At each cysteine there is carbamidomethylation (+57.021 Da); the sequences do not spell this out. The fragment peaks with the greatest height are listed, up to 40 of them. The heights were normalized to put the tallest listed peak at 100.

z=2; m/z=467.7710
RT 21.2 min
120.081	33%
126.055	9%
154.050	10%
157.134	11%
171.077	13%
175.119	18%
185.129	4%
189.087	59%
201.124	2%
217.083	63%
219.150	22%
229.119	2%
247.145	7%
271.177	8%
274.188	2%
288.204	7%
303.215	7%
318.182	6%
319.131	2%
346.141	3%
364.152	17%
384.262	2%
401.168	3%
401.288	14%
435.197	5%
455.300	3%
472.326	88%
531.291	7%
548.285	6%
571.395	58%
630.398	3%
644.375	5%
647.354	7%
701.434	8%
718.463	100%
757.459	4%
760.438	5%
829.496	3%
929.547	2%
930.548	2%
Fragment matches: 175.12 (y1) | 288.20 (y2) | 401.29 (y3) | 472.33 (y4) | 571.40 (y5) | 718.46 (y6) | 217.08 (b2) | 364.15 (b3) | 271.18 (y2-NH3) | 384.26 (y3-NH3) | 455.30 (y4-NH3) | 701.43 (y6-NH3) | 829.50 (y7-H2O) | 346.14 (b3-H2O) | 189.09 (a2) | 157.13 (int. AI-CO) | 185.13 (int. AI) | 219.15 (int. FV-CO) | 247.15 (int. FV) | 318.18 (int. FVA) | 120.08 (imm. F)
Top hit: SEFVAILR
ID confidence: very high, 99%
Mods: none; Formula: C43H71N11O12; Matched intensity: 85%; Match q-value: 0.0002; From protein: Transcriptional regulator, TetR family (VC_A0917, Q9KL32); Organism: Vibrio cholerae; Stretches of unproven order: S1-E2

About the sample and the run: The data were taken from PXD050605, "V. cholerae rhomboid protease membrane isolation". The sample under study is from Vibrio cholerae O1 biovar El Tor str. N16961. Sample conditions: strain: N16961; material: membrane fraction; fraction: gel band 10. Digestion protease: trypsin. The instrument was Orbitrap Fusion Lumos.